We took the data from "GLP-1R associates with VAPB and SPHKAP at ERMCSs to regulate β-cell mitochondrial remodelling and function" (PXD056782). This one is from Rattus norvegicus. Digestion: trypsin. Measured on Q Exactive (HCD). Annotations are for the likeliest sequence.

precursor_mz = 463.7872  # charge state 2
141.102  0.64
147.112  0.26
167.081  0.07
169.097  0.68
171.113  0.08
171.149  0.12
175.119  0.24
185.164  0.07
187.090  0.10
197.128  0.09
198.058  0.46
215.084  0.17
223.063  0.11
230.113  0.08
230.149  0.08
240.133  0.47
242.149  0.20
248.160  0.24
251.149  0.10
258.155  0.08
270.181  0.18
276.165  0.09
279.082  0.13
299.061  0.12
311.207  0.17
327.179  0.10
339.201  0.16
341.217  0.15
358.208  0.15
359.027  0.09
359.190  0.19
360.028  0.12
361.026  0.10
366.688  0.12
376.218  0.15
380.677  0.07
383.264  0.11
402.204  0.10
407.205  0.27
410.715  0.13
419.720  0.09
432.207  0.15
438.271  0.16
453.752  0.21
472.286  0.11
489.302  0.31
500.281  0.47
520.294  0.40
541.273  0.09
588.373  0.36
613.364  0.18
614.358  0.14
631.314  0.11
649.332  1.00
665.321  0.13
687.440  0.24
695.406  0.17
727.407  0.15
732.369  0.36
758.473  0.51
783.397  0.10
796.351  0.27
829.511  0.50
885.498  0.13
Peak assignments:
y1 +K 147.112
y2 +T 248.160
y3 +Q 376.218
y4 +L 489.302
y5 +V 588.373
y6 +V 687.440
y7 +A 758.473
y8 +A 829.511
b2 +PA 169.097
b3 +A 240.133
b4 +V 339.201
b5 +V 438.271
y2-H2O 230.149
y3-H2O 358.208
y3-NH3 359.190
a2 141.102
a4 311.207
internal AAV 242.149
internal AVV 270.181
internal VLQ 341.217
internal AVVL 383.264
Leading candidate: PAAVVLQTK [almost certain]
PTMs: none | Theoretical neutral mass: 925.5597 Da | Precursor error: +0.2 ppm | Bonds covered: 8 of 8 | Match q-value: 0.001 | Stretches of unproven order: none